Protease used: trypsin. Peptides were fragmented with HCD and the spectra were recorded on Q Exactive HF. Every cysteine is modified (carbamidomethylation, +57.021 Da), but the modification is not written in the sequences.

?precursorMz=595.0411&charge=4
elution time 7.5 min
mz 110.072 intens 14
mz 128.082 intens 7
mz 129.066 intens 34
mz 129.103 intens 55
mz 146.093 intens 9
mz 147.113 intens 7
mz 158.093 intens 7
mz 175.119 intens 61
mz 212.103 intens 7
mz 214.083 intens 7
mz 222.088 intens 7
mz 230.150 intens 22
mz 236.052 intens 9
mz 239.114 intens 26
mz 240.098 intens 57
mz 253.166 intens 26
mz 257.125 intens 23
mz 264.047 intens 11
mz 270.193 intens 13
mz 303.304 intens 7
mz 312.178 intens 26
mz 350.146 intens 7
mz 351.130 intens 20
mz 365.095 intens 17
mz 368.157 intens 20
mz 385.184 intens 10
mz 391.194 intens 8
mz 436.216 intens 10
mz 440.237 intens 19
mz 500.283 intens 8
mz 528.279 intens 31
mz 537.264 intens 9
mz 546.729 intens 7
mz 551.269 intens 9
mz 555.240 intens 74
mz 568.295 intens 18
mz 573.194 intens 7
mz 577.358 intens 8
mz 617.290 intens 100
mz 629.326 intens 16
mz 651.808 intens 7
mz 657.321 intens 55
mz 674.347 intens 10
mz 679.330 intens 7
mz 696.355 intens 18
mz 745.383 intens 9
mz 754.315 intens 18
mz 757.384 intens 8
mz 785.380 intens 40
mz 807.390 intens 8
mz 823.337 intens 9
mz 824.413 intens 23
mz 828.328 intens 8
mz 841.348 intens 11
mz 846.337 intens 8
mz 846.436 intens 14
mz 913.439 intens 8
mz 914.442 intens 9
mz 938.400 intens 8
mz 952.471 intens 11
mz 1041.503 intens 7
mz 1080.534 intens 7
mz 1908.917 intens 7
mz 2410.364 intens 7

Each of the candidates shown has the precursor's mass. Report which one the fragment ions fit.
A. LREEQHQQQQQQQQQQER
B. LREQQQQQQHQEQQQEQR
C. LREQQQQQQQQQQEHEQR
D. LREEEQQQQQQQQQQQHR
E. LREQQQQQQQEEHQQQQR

Answer: D

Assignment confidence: 99%
Matched peaks: immonium H at 110.07, y1-17 at 158.09, y1 at 175.12, b2-17 at 253.17, QQ internal at 257.13, b2 at 270.19, y2 at 312.18, QQQ internal at 385.18, y3 at 440.24, a4 at 500.28, b4 at 528.28, y4-17 at 551.27, y4 at 568.30, y14^3 at 617.29, a5 at 629.33, b5 at 657.32, y5-17 at 679.33, y5 at 696.36, a6 at 757.38, b6 at 785.38, y6-17 at 807.39, y6 at 824.41, b7 at 913.44, b7 iso1 at 914.44, y7 at 952.47, b8 at 1041.50, y8 at 1080.53